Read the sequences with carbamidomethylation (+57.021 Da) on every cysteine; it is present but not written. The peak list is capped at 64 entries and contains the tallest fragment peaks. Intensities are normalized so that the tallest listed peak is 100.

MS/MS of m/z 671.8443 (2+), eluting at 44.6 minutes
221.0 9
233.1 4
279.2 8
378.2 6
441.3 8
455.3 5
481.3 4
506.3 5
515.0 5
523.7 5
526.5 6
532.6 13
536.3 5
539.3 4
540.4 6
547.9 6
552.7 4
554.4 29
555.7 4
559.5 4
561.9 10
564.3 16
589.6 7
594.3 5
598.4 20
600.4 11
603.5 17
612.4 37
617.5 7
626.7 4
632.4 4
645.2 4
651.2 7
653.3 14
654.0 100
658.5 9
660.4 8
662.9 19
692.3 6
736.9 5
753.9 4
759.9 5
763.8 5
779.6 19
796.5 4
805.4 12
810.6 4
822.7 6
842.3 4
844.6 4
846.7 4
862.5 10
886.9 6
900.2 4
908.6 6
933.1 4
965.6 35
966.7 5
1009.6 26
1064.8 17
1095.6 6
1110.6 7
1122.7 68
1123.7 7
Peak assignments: 1122.7 (b10+) | 612.4 (b11++) | 965.6 (y9+) | 1009.6 (b9+) | 662.9 (precursor-H2O++) | 779.6 (y7+) | 1064.8 (y10+) | 564.3 (b5+) | 805.4 (b7+) | 862.5 (b8+) | 561.9 (b10++) | 221.0 (y2+) | 279.2 (b2+) | 1123.7 (b10+ M+1) | 378.2 (b3+) | 908.6 (y8+) | 536.3 (a5+) | 966.7 (y9+ M+1) | 844.6 (b8-H2O+) | 481.3 (y4+)
Interpretation: YDVGEKLGFITT
Assignment confidence: 99%
Lower-ranked matches: none in contention
PTMs: none | Termini: one end was not made by the enzyme | Order taken from the database: Y1-D2, K6-L7

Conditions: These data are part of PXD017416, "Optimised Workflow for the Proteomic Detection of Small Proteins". The sample under study is from Bacillus subtilis subsp. subtilis str. 168. Sample conditions: strain: 168 trp+; material: cells (intracellular proteins); extract: Arg-C digest; method: LTQ Orbitrap Elite, CID. The spectra were recorded with CID fragmentation. Fragments were measured at unit resolution, so match them within 0.5 m/z.